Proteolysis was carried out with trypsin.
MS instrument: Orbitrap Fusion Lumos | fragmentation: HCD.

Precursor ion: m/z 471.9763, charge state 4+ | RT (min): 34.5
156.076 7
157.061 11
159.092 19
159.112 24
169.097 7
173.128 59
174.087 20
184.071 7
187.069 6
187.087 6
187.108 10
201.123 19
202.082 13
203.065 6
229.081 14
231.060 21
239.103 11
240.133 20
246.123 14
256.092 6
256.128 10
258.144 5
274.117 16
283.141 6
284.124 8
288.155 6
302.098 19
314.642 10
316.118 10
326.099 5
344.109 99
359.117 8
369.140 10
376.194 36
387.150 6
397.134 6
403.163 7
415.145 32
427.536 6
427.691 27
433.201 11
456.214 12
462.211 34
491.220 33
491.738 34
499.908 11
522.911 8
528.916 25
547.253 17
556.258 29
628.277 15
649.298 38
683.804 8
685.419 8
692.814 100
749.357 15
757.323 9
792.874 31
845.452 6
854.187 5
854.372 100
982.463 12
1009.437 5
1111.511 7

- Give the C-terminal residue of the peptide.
  R = arginine.

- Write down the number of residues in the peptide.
  The peptide is 17 residues long.

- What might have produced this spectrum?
    NSVSLSWEKPEHDGGSR	99%

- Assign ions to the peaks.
  159.092 immonium W
159.112 internal SV-CO
169.097 internal SV-H2O
173.128 internal SL-CO
174.087 a2+
184.071 b2-H2O+
187.108 internal SV
201.123 internal SL
202.082 b2+
240.133 internal EK-H2O
246.123 internal SW-CO
258.144 internal EK
274.117 internal SW
283.141 b3-H2O+
284.124 b3-NH3+
288.155 internal SLS
314.642 y6++
376.194 y4+
403.163 internal SWE
427.691 y8++
433.201 y11+++
462.211 y12+++
491.220 y5+
491.738 y9++
499.908 y13+++
522.911 b14+++
528.916 y14+++
547.253 y10-H2O++
556.258 y10++
628.277 y6+
649.298 y11++
683.804 y12-H2O++
692.814 y12++
749.357 y13++
757.323 y7+
792.874 y14++
854.372 y8+
982.463 y9+
1111.511 y10+

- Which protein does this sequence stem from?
  Titin (Ttn, A2ASS6), residues 23852 to 23868.

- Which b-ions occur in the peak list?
  b2 and b14.

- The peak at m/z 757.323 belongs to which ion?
  Assignment for m/z 757.323: y7+, i.e. the last 7 residues (EHDGGSR), charge 1+.

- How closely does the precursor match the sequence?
  A theoretical m/z of 471.9763 puts the error at -0.1 ppm.